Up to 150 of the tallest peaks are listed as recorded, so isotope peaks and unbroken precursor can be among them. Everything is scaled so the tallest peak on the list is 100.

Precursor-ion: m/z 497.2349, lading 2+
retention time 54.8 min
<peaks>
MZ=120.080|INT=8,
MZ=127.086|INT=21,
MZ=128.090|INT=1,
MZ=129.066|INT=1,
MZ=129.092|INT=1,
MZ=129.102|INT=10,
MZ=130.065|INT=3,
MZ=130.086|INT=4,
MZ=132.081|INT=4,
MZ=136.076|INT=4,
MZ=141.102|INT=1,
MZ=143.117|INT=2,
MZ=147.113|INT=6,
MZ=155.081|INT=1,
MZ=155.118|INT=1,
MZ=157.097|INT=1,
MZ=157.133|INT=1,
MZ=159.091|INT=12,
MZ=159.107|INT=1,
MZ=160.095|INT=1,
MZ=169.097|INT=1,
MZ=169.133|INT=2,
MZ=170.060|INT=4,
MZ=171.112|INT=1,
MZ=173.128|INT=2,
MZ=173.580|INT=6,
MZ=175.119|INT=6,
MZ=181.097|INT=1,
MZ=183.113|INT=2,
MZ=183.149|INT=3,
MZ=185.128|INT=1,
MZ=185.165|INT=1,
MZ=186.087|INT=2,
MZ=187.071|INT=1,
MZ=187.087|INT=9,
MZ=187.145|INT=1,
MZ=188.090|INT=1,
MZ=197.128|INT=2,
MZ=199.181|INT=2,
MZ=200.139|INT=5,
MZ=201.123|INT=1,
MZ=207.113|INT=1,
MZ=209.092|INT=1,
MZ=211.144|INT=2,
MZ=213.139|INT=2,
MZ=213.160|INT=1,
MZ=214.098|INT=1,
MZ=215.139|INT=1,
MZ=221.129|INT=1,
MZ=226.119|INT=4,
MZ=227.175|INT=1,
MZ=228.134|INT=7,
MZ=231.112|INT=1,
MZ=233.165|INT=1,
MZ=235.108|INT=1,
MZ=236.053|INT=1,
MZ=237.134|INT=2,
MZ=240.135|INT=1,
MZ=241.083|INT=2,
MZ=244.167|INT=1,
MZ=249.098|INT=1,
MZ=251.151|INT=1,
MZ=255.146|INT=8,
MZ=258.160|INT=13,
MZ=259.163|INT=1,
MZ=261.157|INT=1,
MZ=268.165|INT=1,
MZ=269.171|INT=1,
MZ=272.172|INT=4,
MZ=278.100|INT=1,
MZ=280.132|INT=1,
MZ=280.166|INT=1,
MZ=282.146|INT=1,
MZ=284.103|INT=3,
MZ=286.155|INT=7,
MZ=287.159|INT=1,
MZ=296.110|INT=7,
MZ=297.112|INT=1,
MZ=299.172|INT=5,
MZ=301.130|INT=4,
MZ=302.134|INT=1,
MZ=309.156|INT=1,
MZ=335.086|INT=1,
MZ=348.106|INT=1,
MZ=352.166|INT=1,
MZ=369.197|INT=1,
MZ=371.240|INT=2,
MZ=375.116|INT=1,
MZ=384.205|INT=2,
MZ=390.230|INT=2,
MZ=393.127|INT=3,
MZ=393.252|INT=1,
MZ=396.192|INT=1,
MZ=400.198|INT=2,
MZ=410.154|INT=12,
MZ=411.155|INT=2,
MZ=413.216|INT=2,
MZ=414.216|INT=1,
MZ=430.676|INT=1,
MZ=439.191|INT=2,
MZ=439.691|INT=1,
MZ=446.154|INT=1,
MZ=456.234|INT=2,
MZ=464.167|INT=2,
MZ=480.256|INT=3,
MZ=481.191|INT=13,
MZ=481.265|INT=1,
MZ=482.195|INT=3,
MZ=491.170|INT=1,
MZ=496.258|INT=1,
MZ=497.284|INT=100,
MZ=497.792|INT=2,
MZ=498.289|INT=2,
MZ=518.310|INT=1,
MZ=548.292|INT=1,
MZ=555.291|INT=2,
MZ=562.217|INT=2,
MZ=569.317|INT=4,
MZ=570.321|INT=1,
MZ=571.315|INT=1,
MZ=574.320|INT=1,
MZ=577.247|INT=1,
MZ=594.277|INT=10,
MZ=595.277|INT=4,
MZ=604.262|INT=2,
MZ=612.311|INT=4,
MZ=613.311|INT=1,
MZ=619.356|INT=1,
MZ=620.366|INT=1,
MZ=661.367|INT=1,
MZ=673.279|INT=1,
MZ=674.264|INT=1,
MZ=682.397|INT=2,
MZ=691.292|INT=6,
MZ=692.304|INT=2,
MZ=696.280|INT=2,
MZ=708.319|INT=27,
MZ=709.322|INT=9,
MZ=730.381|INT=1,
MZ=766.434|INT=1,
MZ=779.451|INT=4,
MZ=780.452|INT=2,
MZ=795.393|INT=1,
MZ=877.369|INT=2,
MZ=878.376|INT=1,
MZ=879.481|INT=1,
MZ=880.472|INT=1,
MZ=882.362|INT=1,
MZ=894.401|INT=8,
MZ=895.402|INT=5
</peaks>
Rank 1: VWNLANC(+45.99)K
Estimated confidence: almost certain
Theoretical neutral mass: 992.4572 Da
Precursor mass error: -2.0 ppm
Bonds covered: 7 of 7
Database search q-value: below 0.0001
Protein match: Small ribosomal subunit protein RACK1 (Rack1, P68040)
Location: 176-183
Assigned peaks:
- y6, 708.319
- a2, 258.160
- y4, 481.191
- y3, 410.154
- imm W, 159.091
- y1-H2O, 129.102
- y5, 594.277
- y6 M+1, 709.322
- y7, 894.401
- b2, 286.155
- y2, 296.110
- y1, 147.113
- y6-NH3, 691.292
- int. NLA, 299.172
- y7 M+1, 895.402
- y1-NH3, 130.086
- y5 M+1, 595.277
- y3-NH3, 393.127
- y4 M+1, 482.195
- y7-NH3++, 439.191
- int. NLAN, 413.216
- y7-NH3, 877.369
- y4-NH3, 464.167
- b3, 400.198
- y3 M+1, 411.155
- int. WNL, 414.216
- b2 M+1, 287.159
- a2 M+1, 259.163
- y7-NH3 M+1, 878.376
- y5-NH3, 577.247
- y7-NH3++ M+1, 439.691
- imm W M+1, 160.095
- y2-H2O, 278.100
- int. ANC(+45.99), 335.086
- y2 M+1, 297.112

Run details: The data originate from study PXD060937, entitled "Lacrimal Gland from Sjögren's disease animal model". Organism of origin: Mus musculus. Conditions of this sample: material: lacrimal gland; strain: BALB/c; health: healthy control; time: 38 weeks of age; extract: urea lysate, S-Trap tryptic digest. Protease used: trypsin. Note that the data were acquired on Orbitrap Fusion ETD with HCD fragmentation.